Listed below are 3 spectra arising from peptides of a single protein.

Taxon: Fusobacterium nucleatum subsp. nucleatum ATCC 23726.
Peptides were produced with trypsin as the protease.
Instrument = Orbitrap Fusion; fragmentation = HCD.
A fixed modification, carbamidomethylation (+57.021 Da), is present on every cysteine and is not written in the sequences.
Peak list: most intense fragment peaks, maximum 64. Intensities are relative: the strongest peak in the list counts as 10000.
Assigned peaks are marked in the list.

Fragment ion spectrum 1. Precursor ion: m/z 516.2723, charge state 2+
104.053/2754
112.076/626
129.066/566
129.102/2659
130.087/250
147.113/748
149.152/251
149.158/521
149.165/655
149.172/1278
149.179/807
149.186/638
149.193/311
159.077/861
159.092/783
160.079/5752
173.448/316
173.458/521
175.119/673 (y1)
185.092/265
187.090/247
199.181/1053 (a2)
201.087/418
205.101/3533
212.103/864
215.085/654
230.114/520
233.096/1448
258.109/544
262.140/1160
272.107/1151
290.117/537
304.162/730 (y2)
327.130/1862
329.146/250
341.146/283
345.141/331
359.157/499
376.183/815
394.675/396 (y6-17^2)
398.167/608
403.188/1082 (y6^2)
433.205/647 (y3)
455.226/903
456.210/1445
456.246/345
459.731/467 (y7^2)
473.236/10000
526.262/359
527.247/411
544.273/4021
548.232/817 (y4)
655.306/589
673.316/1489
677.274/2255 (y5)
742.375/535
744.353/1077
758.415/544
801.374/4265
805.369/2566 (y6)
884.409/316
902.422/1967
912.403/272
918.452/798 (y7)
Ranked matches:
#1 ILKEDEER: 99%
Likely co-fragmented peptide: MTGAEAPNDK, 2+, precursor 517.24. Ions: 147.113 y1, 233.096 b2, 262.140 y2, 290.117 b3, 376.183 y3, 473.236 y4, 544.273 y5, 673.316 y6, 744.353 y7, 801.374 y8, 902.422 y9

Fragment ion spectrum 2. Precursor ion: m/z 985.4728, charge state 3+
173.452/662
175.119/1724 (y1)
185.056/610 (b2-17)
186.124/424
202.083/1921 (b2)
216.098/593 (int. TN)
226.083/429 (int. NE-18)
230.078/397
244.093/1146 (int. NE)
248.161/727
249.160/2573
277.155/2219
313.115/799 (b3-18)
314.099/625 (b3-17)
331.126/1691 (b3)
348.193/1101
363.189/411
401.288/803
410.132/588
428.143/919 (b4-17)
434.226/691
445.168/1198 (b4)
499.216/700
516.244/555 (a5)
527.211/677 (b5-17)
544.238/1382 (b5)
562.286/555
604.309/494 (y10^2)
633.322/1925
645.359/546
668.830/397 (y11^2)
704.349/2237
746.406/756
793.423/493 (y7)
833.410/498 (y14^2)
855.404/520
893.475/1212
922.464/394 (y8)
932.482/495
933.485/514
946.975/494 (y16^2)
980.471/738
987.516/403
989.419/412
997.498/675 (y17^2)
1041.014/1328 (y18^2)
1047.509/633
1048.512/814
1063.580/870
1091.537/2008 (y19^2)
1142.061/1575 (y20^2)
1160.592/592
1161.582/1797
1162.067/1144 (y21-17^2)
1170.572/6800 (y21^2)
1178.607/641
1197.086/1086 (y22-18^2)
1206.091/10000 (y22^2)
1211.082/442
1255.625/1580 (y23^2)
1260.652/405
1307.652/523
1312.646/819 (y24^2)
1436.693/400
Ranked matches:
#1 SNENVAGTTSTNLSLEEEREAYAALER: 99%

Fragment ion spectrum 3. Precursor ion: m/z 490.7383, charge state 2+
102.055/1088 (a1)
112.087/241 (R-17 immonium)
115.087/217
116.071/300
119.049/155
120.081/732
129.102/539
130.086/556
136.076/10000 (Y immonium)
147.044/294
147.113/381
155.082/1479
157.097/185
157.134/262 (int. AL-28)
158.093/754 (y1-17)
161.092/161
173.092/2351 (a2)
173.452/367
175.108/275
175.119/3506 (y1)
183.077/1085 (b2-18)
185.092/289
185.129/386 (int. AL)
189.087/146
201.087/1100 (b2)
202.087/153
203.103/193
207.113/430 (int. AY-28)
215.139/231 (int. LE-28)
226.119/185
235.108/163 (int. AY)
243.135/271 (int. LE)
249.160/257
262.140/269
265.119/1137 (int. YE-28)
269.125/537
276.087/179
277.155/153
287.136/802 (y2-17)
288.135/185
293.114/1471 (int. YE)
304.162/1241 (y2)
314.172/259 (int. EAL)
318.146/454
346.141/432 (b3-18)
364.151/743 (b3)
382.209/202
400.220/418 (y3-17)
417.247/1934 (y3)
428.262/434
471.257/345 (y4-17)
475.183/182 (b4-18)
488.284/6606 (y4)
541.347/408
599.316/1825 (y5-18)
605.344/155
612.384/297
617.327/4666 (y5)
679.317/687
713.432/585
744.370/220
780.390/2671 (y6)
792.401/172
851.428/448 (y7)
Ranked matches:
#1 EAYEALER: 99%

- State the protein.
  Caldesmon (CDM) (HMPREF0397_1463, D5RE28).

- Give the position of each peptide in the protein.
  SNENVAGTTSTNLSLEEEREAYAALER (53-79), EAYEALER (142-149), ILKEDEER (154-161).

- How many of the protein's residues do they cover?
  The protein has 174 residues and they cover 43 of them (25%).